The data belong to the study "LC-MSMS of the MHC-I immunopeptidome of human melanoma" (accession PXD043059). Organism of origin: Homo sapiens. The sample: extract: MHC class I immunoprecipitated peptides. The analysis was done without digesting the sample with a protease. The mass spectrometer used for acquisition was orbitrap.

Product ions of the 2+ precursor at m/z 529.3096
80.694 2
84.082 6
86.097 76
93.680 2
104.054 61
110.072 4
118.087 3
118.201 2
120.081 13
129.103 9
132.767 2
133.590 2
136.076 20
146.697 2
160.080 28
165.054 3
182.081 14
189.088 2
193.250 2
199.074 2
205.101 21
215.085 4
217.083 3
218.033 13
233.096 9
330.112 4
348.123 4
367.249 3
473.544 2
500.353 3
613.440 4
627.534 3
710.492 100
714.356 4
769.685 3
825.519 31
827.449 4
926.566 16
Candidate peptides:
- MTDPIRILV [99%]
Modifications: none | Theoretical neutral mass: 1056.6002 Da | Matched intensity: 72% | Bonds covered: 8 of 8 | From protein: Eukaryotic initiation factor 4A-III (EIF4A3, P38919) | Location: 233-241
Ion assignments: 86.097 [imm L/I], 104.054 [imm M], 118.087 [y1], 189.088 [int(TD-CO)], 205.101 [a2], 215.085 [b2-H2O], 217.083 [int(TD)], 233.096 [b2], 330.112 [b3-H2O], 348.123 [b3], 500.353 [y4], 613.440 [y5], 710.492 [y6], 714.356 [b6], 825.519 [y7], 827.449 [b7], 926.566 [y8]